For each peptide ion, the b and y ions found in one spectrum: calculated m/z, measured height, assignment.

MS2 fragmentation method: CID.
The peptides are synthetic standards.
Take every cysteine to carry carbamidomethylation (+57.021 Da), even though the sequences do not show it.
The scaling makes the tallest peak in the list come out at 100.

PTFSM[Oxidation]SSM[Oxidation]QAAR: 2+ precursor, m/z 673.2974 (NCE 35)
246.156 / 12 y2
317.193 / 12 y3
346.176 / 12 b3
433.208 / 19 b4
445.252 / 25 y4
457.197 / 19 y8(2+)
500.713 / 19 y9(2+)
574.247 / 81 y10(2+)
580.244 / 38 b5
592.287 / 38 y5
624.771 / 62 y11(2+)
667.276 / 12 b6
679.319 / 25 y6
754.308 / 19 b7
766.351 / 100 y7
901.343 / 12 b8
913.387 / 50 y8
1000.419 / 94 y9
1029.402 / 12 b9
1100.439 / 12 b10
1147.487 / 69 y10
1171.476 / 25 b11
1248.535 / 12 y11

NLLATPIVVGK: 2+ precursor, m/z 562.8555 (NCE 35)
204.134 / 3 y2
228.134 / 24 b2
303.203 / 3 y3
341.218 / 42 b3
402.271 / 1 y4
412.255 / 21 b4
449.292 / 2 y9(2+)
505.834 / 3 y10(2+)
513.303 / 8 b5
612.408 / 16 y6
713.456 / 39 y7
784.493 / 100 y8
822.508 / 2 b8
897.577 / 83 y9
921.577 / 7 b9

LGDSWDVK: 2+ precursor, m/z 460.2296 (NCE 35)
147.113 / 6 y1
171.113 / 26 b2
246.181 / 66 y2
286.140 / 18 b3
361.208 / 11 y3
373.172 / 10 b4
375.177 / 2 y6(2+)
547.287 / 19 y4
559.251 / 3 b5
634.320 / 33 y5
674.278 / 70 b6
749.346 / 100 y6
773.346 / 8 b7
806.368 / 90 y7

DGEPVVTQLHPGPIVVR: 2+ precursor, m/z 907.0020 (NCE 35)
373.256 / 1 y3
498.219 / 3 b5
583.393 / 4 y5
597.288 / 4 b6
608.862 / 6 y11(2+)
640.414 / 6 y6
658.396 / 7 y12(2+)
698.336 / 2 b7
720.878 / 2 b14(2+)
737.467 / 100 y7
756.456 / 57 y14(2+)
820.978 / 2 y15(2+)
826.394 / 3 b8
849.489 / 58 y16(2+)
874.526 / 43 y8
939.478 / 10 b9
987.610 / 14 y9
1076.537 / 36 b10
1115.668 / 10 y10
1173.590 / 2 b11
1216.716 / 23 y11
1230.611 / 2 b12
1315.784 / 6 y12
1414.853 / 1 y13
1440.748 / 1 b14
1511.906 / 1 y14
1638.885 / 3 b16

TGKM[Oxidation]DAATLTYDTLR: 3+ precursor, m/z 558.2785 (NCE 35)
175.119 / 4 y1
288.203 / 5 y2
310.639 / 5 b6(2+)
334.174 / 4 y5(2+)
346.158 / 6 b7(2+)
384.698 / 12 y6(2+)
389.251 / 10 y3
396.681 / 11 b8(2+)
434.207 / 1 b4
441.240 / 18 y7(2+)
453.223 / 54 b9(2+)
491.764 / 10 y8(2+)
504.278 / 100 y4
527.282 / 5 y9(2+)
549.234 / 27 b5
585.279 / 12 b11(2+)
620.271 / 4 b6
642.792 / 14 b12(2+)
667.341 / 77 y5
691.308 / 16 b7
693.316 / 8 b13(2+)
749.858 / 4 b14(2+)
757.880 / 2 y13(2+)
768.389 / 84 y6
786.390 / 8 y14(2+)
792.356 / 14 b8
881.473 / 11 y7
905.440 / 8 b9
982.520 / 4 y8

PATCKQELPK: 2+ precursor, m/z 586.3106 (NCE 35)
169.097 / 2 b2
244.166 / 47 y2
270.145 / 5 b3
343.668 / 1 b6(2+)
357.250 / 17 y3
371.727 / 1 y6(2+)
408.189 / 2 b7(2+)
430.175 / 6 b4
451.742 / 4 y7(2+)
464.731 / 6 b8(2+)
486.292 / 10 y4
502.266 / 66 y8(2+)
513.258 / 11 b9(2+)
537.784 / 18 y9(2+)
558.270 / 19 b5
614.351 / 16 y5
686.329 / 4 b6
742.446 / 15 y6
815.372 / 19 b7
902.476 / 14 y7
928.456 / 100 b8
1003.524 / 23 y8
1025.508 / 3 b9
1074.561 / 4 y9

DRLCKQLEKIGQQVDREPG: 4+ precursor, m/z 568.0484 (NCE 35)
173.092 / 7 y2
267.806 / 1 b6(3+)
272.135 / 10 b2
273.129 / 2 b4(2+)
287.135 / 1 y5(2+)
336.669 / 5 y6(2+)
348.515 / 2 b8(3+)
385.219 / 7 b3
391.213 / 9 b9(3+)
400.698 / 5 y7(2+)
401.205 / 23 b6(2+)
409.554 / 2 y11(3+)
428.908 / 3 b10(3+)
447.915 / 6 b11(3+)
452.569 / 4 y12(3+)
458.236 / 40 y4
464.728 / 6 y8(2+)
490.263 / 10 y13(3+)
493.239 / 12 y9(2+)
522.269 / 40 b8(2+)
532.950 / 7 y14(3+)
533.287 / 23 b13(3+)
545.250 / 57 b4
549.781 / 72 y10(2+)
573.263 / 29 y5
575.648 / 5 y15(3+)
586.316 / 5 b9(2+)
604.653 / 13 b15(3+)
613.828 / 20 y11(2+)
628.991 / 7 y16(3+)
642.858 / 14 b10(2+)
656.686 / 10 b16(3+)
666.686 / 8 y17(3+)
671.369 / 17 b11(2+)
672.331 / 61 y6
673.345 / 88 b5
678.349 / 40 y12(2+)
699.701 / 33 b17(3+)
718.720 / 4 y18(3+)
732.051 / 6 b18(3+)
734.891 / 100 y13(2+)
798.921 / 33 y14(2+)
800.390 / 35 y7
801.404 / 10 b6
848.962 / 2 b14(2+)
862.968 / 2 y15(2+)
906.475 / 3 b15(2+)
914.488 / 2 b7
928.448 / 2 y8
985.470 / 7 y9
1043.530 / 1 b8
1098.554 / 3 y10

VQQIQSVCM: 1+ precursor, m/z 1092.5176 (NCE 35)
356.193 / 7 b3
409.157 / 1 y3
469.277 / 9 b4
597.336 / 18 b5
624.248 / 23 y5
684.367 / 20 b6
737.332 / 13 y6
783.436 / 100 b7
865.391 / 11 y7
943.467 / 26 b8

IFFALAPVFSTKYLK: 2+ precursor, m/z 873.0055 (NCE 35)
261.160 / 2 b2
408.228 / 4 b3
423.260 / 2 y3
479.265 / 9 b4
541.816 / 2 y9(2+)
551.355 / 6 y4
577.334 / 2 y10(2+)
592.349 / 7 b5
633.876 / 2 y11(2+)
652.403 / 2 y5
661.879 / 2 b12(2+)
663.386 / 15 b6
669.395 / 7 y12(2+)
739.435 / 4 y6
743.411 / 29 b13(2+)
760.439 / 2 b7
799.953 / 2 b14(2+)
816.463 / 7 y14(2+)
859.508 / 4 b8
886.503 / 5 y7
985.572 / 2 y8
1006.576 / 1 b9
1082.625 / 100 y9
1153.662 / 39 y10
1266.746 / 15 y11
1337.783 / 5 y12
1484.851 / 3 y13
1485.814 / 6 b13
1598.898 / 5 b14

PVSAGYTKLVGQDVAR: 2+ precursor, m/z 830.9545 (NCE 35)
246.156 / 1 y2
284.160 / 3 b3
345.224 / 20 y3
355.198 / 3 b4
412.219 / 3 b5
460.251 / 9 y4
493.293 / 1 y9(2+)
543.817 / 5 y10(2+)
575.282 / 9 b6
588.310 / 8 y5
625.349 / 2 y11(2+)
645.331 / 86 y6
653.859 / 9 y12(2+)
658.846 / 10 b13(2+)
676.330 / 7 b7
689.378 / 17 y13(2+)
732.894 / 100 y14(2+)
744.400 / 57 y7
782.428 / 16 y15(2+)
804.425 / 14 b8
857.484 / 68 y8
917.509 / 20 b9
985.579 / 36 y9
1016.578 / 40 b10
1073.599 / 5 b11
1086.627 / 49 y10
1201.658 / 6 b12
1249.690 / 13 y11
1306.711 / 24 y12
1316.684 / 16 b13
1377.749 / 6 y13
1415.753 / 3 b14
1464.781 / 9 y14
1486.790 / 5 b15

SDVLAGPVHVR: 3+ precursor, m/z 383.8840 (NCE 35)
175.119 / 5 y1
203.066 / 16 b2
274.187 / 4 y2
302.135 / 21 b3
304.187 / 3 y5(2+)
332.698 / 47 y6(2+)
368.217 / 82 y7(2+)
415.219 / 12 b4
424.759 / 100 y8(2+)
474.293 / 95 y9(2+)
486.256 / 13 b5
510.315 / 3 y4
531.806 / 4 y10(2+)

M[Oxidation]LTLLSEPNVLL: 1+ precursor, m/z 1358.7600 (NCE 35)
458.297 / 1 y4
475.258 / 1 b4
555.350 / 48 y5
588.343 / 12 b5
675.375 / 4 b6
684.393 / 10 y6
771.425 / 15 y7
804.417 / 50 b7
884.509 / 11 y8
901.470 / 4 b8
997.593 / 10 y9
1015.513 / 7 b9
1098.641 / 11 y10
1114.581 / 100 b10
1211.725 / 2 y11
1227.665 / 87 b11

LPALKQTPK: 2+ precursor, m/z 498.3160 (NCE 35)
211.144 / 5 b2
244.166 / 5 y2
282.181 / 7 b3
345.213 / 3 y3
357.729 / 1 y6(2+)
393.248 / 16 y7(2+)
395.265 / 3 b4
425.263 / 2 b8(2+)
441.774 / 100 y8(2+)
473.272 / 6 y4
523.360 / 2 b5
601.367 / 11 y5
651.419 / 2 b6
714.451 / 11 y6
752.466 / 5 b7
785.488 / 15 y7
849.519 / 2 b8
882.541 / 3 y8